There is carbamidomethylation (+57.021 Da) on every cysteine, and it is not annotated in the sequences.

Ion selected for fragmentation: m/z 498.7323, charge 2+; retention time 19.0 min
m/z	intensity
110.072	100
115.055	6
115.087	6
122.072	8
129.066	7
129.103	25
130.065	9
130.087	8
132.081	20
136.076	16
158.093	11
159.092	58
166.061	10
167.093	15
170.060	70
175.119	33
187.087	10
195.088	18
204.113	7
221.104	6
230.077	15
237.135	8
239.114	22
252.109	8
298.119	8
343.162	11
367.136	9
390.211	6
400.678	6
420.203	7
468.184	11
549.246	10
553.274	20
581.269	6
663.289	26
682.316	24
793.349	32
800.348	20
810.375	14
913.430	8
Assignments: 136.076 [Y immonium] | 158.093 [y1-NH3] | 159.092 [W immonium] | 175.119 [y1] | 298.119 [b2-NH3] | 390.211 [y3] | 553.274 [y4] | 682.316 [y5] | 793.349 [y6-NH3] | 810.375 [y6]
Proposed peptide: WQEYQSR
Match confidence: 99%
Other possibilities: -
Modified residues: none
Mass error: +4.0 ppm
Explained intensity: 31%
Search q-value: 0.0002
Taxon: Mus musculus
Neutral mass: 995.450 Da

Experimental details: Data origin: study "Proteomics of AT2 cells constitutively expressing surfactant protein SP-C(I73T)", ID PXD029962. The sample analysed here came from Mus musculus. Recorded for this sample: strain: C57BL/6J; material: isolated lung alveolar type 2 cells; genotype: Sftpc I73T knock-in with Emc3 deletion in AT2 cells (I73T/CreERT;Emc3 flox/flox). Digestion: trypsin. These are HCD spectra acquired on Q Exactive HF.